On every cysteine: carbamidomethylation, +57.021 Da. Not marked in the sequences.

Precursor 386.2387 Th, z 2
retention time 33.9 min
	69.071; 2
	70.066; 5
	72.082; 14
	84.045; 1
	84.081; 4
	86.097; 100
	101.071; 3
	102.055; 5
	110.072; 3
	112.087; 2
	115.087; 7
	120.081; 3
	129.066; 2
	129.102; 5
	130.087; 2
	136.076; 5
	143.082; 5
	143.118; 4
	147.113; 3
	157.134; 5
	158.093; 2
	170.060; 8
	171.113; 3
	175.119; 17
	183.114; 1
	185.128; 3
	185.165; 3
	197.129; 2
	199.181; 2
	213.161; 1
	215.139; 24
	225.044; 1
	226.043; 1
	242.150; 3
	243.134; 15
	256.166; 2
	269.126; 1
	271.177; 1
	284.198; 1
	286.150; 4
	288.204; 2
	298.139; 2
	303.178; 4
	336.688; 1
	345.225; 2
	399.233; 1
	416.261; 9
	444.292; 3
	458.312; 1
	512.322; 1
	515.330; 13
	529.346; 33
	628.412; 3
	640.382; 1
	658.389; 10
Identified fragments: 175.119 y1 +R | 288.204 y2 +L | 458.312 y4 +AV | 529.346 y5 +A | 658.389 y6 +E | 243.134 b2 +IE | 158.093 y1-NH3 | 271.177 y2-NH3 | 512.322 y5-NH3 | 640.382 y6-H2O | 215.139 a2 | 143.118 internal-AV-CO | 171.113 internal-AV | 185.165 internal-VL-CO | 213.161 internal-VL | 242.150 internal-AAV | 284.198 internal-AVL | 72.082 imm. V | 84.045 imm. E-H2O | 86.097 imm. L/I | 102.055 imm. E | 112.087 imm. R-NH3
Assignment: IEAAVLR 80% or ELLAAVR 15%
The fragments do not clearly separate these candidates.
Neutral mass: 770.463 Da
Probably mixed in: AALAVGLR, 2+, precursor 385.75. Ions: 143.082 b2 | 256.166 b3 | 345.225 y3 | 444.292 y4 | 515.330 y5 | 628.412 y6

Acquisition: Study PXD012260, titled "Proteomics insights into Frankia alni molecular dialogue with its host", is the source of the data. The origin of the sample is Frankia alni ACN14a. Experimental condition: strain: ACN14a. The peptides come from proteins digested with trypsin. The experiment used Q Exactive as its mass spectrometer.